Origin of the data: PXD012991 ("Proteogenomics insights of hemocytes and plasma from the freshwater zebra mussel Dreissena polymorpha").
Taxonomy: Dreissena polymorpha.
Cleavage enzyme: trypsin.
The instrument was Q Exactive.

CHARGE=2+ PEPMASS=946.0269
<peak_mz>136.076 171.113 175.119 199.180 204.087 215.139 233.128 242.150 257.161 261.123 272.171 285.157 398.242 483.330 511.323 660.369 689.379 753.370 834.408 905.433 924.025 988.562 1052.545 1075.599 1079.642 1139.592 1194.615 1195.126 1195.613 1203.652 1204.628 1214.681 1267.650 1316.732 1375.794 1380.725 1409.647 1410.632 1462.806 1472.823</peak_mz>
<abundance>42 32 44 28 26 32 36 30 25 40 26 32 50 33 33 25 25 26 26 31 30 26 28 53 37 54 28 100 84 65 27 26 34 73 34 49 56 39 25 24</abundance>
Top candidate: ILGAGVLQSSLVQGM[Oxidation]VFR
Match confidence: 90%
PTMs: oxidation on M15 | Formula: C84H143N23O24S | Calculated mass: 1890.0397 Da | Precursor error: -0.2 ppm | Bond coverage: 6 of 17 | Protein: T-complex protein 1 subunit theta (DPMN_046421, A0A9D4I0I3) | Residues: 153-170 | Protein's organism: Dreissena polymorpha | Precursor neutral mass: 1890.039 Da | Stretches of unproven order: I1-V6, S10-V12, Q13-F17
Interpreted peaks: 175.12 (y1), 199.18 (a2), 483.33 (a6), 511.32 (b6), 753.37 (y6), 988.56 (y9-CH4SO), 1052.55 (y9), 1139.59 (y10), 1203.65 (y11-CH4SO), 1267.65 (y11), 1316.73 (y12-CH4SO), 1380.73 (y12), 1472.82 (y14-CH4SO)